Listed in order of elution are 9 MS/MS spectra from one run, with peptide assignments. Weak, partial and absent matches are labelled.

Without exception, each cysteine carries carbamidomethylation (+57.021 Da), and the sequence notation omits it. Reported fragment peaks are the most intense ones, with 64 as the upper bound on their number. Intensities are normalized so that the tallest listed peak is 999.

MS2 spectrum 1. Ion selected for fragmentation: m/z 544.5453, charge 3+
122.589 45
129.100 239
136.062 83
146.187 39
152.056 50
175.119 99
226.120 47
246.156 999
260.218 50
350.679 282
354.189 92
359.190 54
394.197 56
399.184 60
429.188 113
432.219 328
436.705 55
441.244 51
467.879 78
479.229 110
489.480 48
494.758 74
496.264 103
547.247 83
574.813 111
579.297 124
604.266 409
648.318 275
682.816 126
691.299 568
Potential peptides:
#1 AGS(ph)RPQS(ph)PSGDADAR - 0.98
Intensity explained: 59% | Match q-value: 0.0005 | Taxon: Homo sapiens
Peak annotations: 175.119: y1; 226.120: internal-PQ; 246.156: y2; 354.189: b4-98; 429.188: y9-98(2+); 432.219: y4; 547.247: y5; 579.297: b6-98; 604.266: y6; 691.299: y7

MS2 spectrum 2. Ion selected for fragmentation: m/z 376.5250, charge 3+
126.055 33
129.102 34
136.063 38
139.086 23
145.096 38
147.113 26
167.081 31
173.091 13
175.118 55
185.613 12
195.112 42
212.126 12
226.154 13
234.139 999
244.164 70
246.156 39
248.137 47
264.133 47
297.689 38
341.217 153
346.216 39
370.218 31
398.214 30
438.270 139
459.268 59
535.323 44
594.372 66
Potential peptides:
#1 RTAS(ph)PPPPPK - 0.95
#2 RT(ph)ASPPPPPK - 0.05
Intensity explained: 26% | Taxon: Homo sapiens
Peak annotations for the first candidate: 129.102: y1-18; 147.113: y1; 226.154: y2-18; 244.164: y2; 248.137: b5-98(2+); 341.217: y3; 398.214: b4-98; 438.270: y4; 535.323: y5

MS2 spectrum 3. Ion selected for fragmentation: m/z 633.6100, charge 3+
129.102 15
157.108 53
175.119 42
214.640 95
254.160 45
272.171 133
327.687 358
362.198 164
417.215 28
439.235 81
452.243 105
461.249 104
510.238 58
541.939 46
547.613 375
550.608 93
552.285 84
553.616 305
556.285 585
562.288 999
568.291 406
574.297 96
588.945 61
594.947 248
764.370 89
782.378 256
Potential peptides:
#1 RPAEATSS(ph)PTS(ph)PERPR - 0.80
#2 anything else - 0.20
Peak annotations: 157.108: y1-18; 175.119: y1; 214.640: y3(2+); 254.160: b2; 272.171: y2; 327.687: y5(2+); 362.198: y6-98(2+); 461.249: y8-98(2+); 510.238: y8(2+); 782.378: b8-98

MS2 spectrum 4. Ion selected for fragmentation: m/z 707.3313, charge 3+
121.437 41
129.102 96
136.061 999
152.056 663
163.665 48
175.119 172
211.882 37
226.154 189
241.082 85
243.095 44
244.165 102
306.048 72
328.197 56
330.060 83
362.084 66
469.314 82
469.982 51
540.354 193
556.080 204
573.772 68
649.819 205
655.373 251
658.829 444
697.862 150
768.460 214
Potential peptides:
#1 VTKNEEPS(ph)EEEIDAPKPK - 0.75
#2 VT(ph)KNEEPSEEEIDAPKPK - 0.15
Taxon: Homo sapiens
Peak annotations for the first candidate: 129.102: y1-18; 226.154: y2-18; 244.165: y2; 328.197: y6(2+); 469.314: y4; 540.354: y5; 655.373: y6; 768.460: y7

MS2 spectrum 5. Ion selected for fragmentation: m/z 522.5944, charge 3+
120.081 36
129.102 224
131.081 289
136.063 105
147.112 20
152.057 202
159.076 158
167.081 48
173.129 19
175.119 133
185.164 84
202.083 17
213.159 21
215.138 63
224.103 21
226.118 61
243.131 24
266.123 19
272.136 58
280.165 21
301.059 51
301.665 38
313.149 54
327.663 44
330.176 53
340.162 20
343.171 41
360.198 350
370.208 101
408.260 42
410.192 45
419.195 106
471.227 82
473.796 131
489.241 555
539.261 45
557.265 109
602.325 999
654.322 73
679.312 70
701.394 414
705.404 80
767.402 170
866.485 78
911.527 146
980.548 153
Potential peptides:
#1 SASNKS(ph)PLVLEANR - 0.90
#2 SAS(ph)NKSPLVLEANR - 0.10
Intensity explained: 70% | Taxon: Homo sapiens
Peak annotations for the first candidate: 131.081: a2; 159.076: b2; 175.119: y1; 185.164: internal-LV-28; 202.083: internal-SN; 213.159: internal-LV; 272.136: y2-17; 301.665: y5(2+); 327.663: b7-98(2+); 330.176: internal-SNK; 343.171: y3-17; 360.198: y3; 471.227: y4-18; 489.241: y4; 557.265: b6-98; 602.325: y5; 654.322: b7-98; 701.394: y6; 767.402: b8-98; 911.527: y8; 980.548: y9-98

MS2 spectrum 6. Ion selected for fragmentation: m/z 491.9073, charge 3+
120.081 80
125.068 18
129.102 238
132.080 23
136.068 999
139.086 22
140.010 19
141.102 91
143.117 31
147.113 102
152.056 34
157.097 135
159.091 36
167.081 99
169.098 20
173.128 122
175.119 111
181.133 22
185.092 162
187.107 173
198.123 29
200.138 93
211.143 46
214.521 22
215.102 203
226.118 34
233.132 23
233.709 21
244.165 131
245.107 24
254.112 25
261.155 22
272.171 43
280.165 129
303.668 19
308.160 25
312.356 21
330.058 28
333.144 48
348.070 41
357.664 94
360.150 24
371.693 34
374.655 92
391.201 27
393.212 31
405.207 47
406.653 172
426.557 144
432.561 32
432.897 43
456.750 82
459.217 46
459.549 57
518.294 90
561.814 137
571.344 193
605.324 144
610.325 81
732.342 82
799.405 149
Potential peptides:
#1 S(ph)PSPLLGHSLGNSK - 0.50
#2 SPS(ph)PLLGHSLGNSK - 0.45
Taxon: Homo sapiens
Peak annotations for the first candidate: 129.102: y1-18; 140.010: a1; 147.113: y1; 167.081: b2-98; 254.112: b3-98; 371.693: y7(2+); 391.201: y8-18(2+); 405.207: y4; 456.750: y9(2+); 518.294: y5; 561.814: y11(2+); 605.324: y6; 732.342: b7; 799.405: y8

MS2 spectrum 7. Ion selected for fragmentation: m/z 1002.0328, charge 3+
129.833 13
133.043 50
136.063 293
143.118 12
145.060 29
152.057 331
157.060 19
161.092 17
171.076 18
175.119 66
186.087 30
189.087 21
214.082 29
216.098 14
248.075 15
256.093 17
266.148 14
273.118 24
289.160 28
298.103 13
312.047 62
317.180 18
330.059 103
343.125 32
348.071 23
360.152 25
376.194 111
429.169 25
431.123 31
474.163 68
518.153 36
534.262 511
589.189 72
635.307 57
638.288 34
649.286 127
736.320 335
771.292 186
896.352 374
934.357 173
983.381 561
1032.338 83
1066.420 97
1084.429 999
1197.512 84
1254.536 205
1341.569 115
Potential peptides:
#1 ASDS(ph)MDSLYSGQS(ph)SSSGITSCSDGTSNR - 0.15
#2 AS(ph)DSMDSLYSGQS(ph)SSSGITSCSDGTSNR - 0.10
#3 ASDS(ph)MDSLYSGQSS(ph)SSGITSCSDGTSNR - 0.10
#4 ASDS(ph)MDS(ph)LYSGQSSSSGITSCSDGTSNR - 0.10
#5 anything else - 0.55
Peak annotations for the first candidate: 133.043: imm(C(cam)); 145.060: internal-SG; 161.092: internal-TS-28; 171.076: internal-TS-18; 175.119: y1; 186.087: internal-GQ; 189.087: internal-TS; 256.093: b3-18; 273.118: internal-SGQ; 289.160: y2; 343.125: b4-98; 360.152: y7-17(2+); 376.194: y3; 474.163: b5-98; 534.262: y5; 589.189: b6-98; 649.286: y6; 736.320: y7; 896.352: y8; 934.357: y18(2+); 983.381: y9; 1032.338: b9-18; 1066.420: y10-18; 1084.429: y10; 1197.512: y11; 1254.536: y12; 1341.569: y13

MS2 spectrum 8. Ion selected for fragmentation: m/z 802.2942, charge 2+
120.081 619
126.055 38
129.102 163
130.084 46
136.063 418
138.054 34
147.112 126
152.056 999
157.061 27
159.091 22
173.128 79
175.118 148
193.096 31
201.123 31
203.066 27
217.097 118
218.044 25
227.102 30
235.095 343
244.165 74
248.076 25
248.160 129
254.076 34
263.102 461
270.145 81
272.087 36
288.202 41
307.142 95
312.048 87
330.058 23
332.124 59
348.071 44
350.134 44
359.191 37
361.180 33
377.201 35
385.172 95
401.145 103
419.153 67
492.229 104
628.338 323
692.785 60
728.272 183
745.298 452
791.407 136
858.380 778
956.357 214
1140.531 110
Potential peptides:
#1 FDSSLLS(ph)S(ph)DDETK - 0.85
#2 FDSS(ph)LLS(ph)SDDETK - 0.05
#3 FDSS(ph)LLSS(ph)DDETK - 0.05
Intensity explained: 29% | Taxon: Homo sapiens
Peak annotations for the first candidate: 120.081: imm(F); 129.102: y1-18; 130.084: y1-17; 147.112: y1; 248.160: y2; 263.102: b2; 332.124: b3-18; 350.134: b3; 359.191: y3-18; 377.201: y3; 419.153: b4-18; 492.229: y4; 956.357: y8-98

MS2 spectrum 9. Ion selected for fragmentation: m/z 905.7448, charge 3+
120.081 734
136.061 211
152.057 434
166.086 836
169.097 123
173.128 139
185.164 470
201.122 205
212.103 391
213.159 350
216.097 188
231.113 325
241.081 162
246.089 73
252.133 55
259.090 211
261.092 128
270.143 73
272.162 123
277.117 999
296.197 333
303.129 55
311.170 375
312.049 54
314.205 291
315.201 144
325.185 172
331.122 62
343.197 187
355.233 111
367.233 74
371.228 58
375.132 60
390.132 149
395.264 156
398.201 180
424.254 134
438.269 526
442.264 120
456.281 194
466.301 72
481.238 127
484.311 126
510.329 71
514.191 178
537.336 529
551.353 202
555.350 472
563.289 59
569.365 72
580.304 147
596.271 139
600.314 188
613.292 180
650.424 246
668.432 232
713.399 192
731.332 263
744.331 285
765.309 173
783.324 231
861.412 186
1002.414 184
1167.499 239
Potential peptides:
#1 IVTVAAISQDSNPAT(ph)PNVSTNMEEF - 0.65
#2 IVTVAAISQDS(ph)NPATPNVSTNMEEF - 0.10
#3 IVTVAAISQDSNPATPNVS(ph)TNMEEF - 0.05
#4 anything else - 0.20
Taxon: Homo sapiens
Peak annotations for the first candidate: 120.081: imm(F); 166.086: y1; 169.097: internal-PA; 173.128: internal-VT-28; 185.164: a2; 201.122: internal-VT; 212.103: internal-NP; 213.159: b2; 216.097: internal-SQ; 241.081: internal-EE-18; 246.089: internal-NM; 259.090: internal-EE; 261.092: internal-ME; 272.162: internal-TVA; 277.117: y2-18; 296.197: b3-18; 303.129: internal-STN; 311.170: internal-PNV; 314.205: b3; 331.122: internal-SQD; 343.197: internal-TVAA; 355.233: internal-VAAI; 371.228: internal-VTVA; 375.132: internal-NME; 390.132: internal-MEE; 395.264: b4-18; 398.201: internal-PNVS; 466.301: b5-18; 484.311: b5; 537.336: b6-18; 555.350: b6; 613.292: internal-PNVSTN; 650.424: b7-18; 668.432: b7; 1167.499: y10

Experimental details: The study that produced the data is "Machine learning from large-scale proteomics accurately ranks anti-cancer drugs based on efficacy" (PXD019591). Source species: Homo sapiens. Proteomic and phosphoproteomic profiling of a panel of AML, esophageal and hepatocellular carcinoma cell lines, each grown in three independent cultures, to train a machine learning model that ranks anti-cancer drugs by efficacy. Runs are basal profiles without drug treatment. Recorded for this sample: material: cancer cell line. The peptides come from proteins digested with trypsin. Note that the instrument was Q Exactive Plus.